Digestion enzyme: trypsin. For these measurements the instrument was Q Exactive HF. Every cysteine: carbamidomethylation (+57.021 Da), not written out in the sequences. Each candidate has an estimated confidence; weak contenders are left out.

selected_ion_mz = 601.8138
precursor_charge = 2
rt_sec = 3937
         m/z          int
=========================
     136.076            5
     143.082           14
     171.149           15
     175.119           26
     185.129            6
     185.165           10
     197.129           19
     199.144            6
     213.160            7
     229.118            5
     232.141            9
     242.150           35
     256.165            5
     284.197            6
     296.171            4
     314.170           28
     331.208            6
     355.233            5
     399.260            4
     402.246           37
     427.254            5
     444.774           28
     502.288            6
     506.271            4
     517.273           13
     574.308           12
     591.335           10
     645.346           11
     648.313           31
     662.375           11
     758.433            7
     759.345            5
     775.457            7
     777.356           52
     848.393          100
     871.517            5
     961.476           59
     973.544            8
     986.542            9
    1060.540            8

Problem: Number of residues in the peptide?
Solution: Number of residues: 12.

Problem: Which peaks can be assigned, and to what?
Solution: 848.39 y8 | 961.48 y9 | 777.36 y7 | 402.25 y4 | 242.15 b3 | 648.31 y6 | 175.12 y1 | 143.08 b2 | 517.27 y5 | 185.17 internal VL-CO | 232.14 y2 | 1060.54 y10 | 213.16 internal VL | 284.20 internal AVL | 185.13 internal LA | 331.21 y3 | 759.35 y7-H2O | 355.23 b4

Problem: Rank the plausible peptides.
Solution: AAVLAEMDAVGR
Est. probability: 99%
Likely co-fragmented peptide: VVDLLAPYRR, charge 2, m/z 601.36; its peaks: 199.14 b2 | 314.17 b3 | 427.25 b4 | 591.34 y4 | 662.38 y5 | 775.46 y6